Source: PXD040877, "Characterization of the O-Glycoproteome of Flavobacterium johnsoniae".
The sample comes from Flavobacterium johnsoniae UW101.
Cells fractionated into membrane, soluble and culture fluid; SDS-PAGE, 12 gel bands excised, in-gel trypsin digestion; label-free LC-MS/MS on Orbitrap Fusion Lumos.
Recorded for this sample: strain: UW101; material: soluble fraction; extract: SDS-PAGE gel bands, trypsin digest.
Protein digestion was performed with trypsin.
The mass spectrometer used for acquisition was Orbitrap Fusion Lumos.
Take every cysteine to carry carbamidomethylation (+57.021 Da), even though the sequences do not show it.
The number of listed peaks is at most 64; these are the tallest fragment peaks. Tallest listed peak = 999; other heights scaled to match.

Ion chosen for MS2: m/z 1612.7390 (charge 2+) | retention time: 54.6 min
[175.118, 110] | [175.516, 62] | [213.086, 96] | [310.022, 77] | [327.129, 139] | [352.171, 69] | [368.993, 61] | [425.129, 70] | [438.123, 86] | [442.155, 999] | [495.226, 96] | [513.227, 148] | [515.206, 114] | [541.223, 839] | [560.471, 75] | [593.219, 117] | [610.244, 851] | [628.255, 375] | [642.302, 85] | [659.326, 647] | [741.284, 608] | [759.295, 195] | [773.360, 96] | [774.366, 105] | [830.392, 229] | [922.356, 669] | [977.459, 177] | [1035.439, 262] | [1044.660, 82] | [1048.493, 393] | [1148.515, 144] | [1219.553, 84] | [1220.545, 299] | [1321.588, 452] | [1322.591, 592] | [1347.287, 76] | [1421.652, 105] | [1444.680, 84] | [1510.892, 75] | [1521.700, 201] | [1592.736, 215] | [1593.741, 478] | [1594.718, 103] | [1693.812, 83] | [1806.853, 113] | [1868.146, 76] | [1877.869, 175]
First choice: [+26.0157]-DANDVSMYLLAEANVATVTGDAFGNPNCIR
Posterior probability: 0.90
Runners-up: n/a
Mods: an acetaldehyde adduct on the N-terminus | Calculated mass: 3223.4914 Da | Matched intensity: 80% | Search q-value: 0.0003 | Taxon: Flavobacterium johnsoniae | Precursor neutral mass: 3223.463 Da
Peaks accounted for:
[175.118, 110] (y1) | [175.516, 62] (?) | [213.086, 96] (b2) | [310.022, 77] (?) | [327.129, 139] (b3) | [352.171, 69] (?) | [368.993, 61] (?) | [425.129, 70] (b4-NH3) | [438.123, 86] (?) | [442.155, 999] (b4) | [495.226, 96] (internal-SMYL) | [513.227, 148] (a5) | [515.206, 114] (?) | [541.223, 839] (b5) | [560.471, 75] (?) | [593.219, 117] (?) | [610.244, 851] (b6-H2O) | [628.255, 375] (b6) | [642.302, 85] (y5-NH3) | [659.326, 647] (y5) | [741.284, 608] (b7-H2O) | [759.295, 195] (b7) | [773.360, 96] (y6) | [774.366, 105] (?) | [830.392, 229] (y7) | [922.356, 669] (b8) | [977.459, 177] (y8) | [1035.439, 262] (b9) | [1044.660, 82] (?) | [1048.493, 393] (y9) | [1148.515, 144] (b10) | [1219.553, 84] (b11) | [1220.545, 299] (y11) | [1321.588, 452] (y12) | [1322.591, 592] (y12 iso1) | [1347.287, 76] (?) | [1421.652, 105] (?) | [1444.680, 84] (?) | [1510.892, 75] (?) | [1521.700, 201] (y14) | [1592.736, 215] (y15) | [1593.741, 478] (?) | [1594.718, 103] (?) | [1693.812, 83] (?) | [1806.853, 113] (?) | [1868.146, 76] (?) | [1877.869, 175] (?)